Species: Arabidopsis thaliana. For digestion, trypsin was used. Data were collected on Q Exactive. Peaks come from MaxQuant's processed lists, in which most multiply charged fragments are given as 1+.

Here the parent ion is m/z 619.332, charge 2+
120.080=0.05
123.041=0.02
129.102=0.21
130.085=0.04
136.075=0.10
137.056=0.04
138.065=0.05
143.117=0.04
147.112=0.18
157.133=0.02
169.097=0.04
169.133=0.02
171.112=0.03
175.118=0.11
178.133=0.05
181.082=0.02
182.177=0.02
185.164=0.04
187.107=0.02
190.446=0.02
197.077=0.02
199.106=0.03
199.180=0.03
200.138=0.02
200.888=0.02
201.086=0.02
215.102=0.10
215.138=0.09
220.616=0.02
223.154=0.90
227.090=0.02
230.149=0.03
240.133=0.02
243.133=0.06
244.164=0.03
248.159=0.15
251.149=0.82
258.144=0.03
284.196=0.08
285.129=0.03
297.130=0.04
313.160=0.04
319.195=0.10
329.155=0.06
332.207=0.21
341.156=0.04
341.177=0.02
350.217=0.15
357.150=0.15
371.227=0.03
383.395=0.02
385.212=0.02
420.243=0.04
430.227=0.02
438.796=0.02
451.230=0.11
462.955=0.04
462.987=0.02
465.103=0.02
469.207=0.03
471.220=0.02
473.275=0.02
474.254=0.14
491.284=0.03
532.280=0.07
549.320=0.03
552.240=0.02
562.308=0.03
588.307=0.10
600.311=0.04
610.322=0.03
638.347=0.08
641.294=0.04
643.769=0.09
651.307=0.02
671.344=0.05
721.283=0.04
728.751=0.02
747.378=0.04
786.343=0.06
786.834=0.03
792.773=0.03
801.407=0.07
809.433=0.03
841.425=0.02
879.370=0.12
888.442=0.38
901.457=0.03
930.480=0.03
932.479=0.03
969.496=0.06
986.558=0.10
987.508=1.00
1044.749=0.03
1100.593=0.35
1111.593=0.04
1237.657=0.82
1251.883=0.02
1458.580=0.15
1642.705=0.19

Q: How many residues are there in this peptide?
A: Residues: 11.

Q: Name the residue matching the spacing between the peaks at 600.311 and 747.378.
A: The gap amounts to 147.067; the matching residue is phenylalanine (F) at residue mass 147.068.

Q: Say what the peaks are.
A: 120.080 imm(F), 129.102 y(1)-H2O+, 130.085 y(1)-NH3+, 136.075 imm(Y), 147.112 y(1)+, 169.097 VS-H2O internal, 187.107 VS internal, 223.154 a(2)+, 230.149 y(2)-H2O+, 248.159 y(2)+, 251.149 b(2)+, 319.195 y(3)+, 332.207 b(3)-H2O+, 350.217 b(3)+, 420.243 y(4)+, 451.230 b(8)-H2O++, 469.207 SYFA internal, 474.254 y(5)-NH3+, 491.284 y(5)+, 600.311 b(5)+, 610.322 precursor-H2O++, 638.347 y(6)+, 747.378 b(6)+, 801.407 y(7)+, 888.442 y(8)+, 901.457 b(8)-H2O+, 969.496 y(9)-H2O+, 987.508 y(9)+, 1100.593 y(10)+, 1237.657 precursor+

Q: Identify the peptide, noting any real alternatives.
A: HLVSYFATATK (prob. 0.99)

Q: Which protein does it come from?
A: Wall-associated receptor kinase 1 (WAK1, Q39191), residues 620 to 630; it is shared, with other genes numbering 3.

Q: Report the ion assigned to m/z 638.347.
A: m/z 638.347 = y(6)+; the last 6 residues (FATATK), charge 1+.

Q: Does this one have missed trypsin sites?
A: No missed cleavages.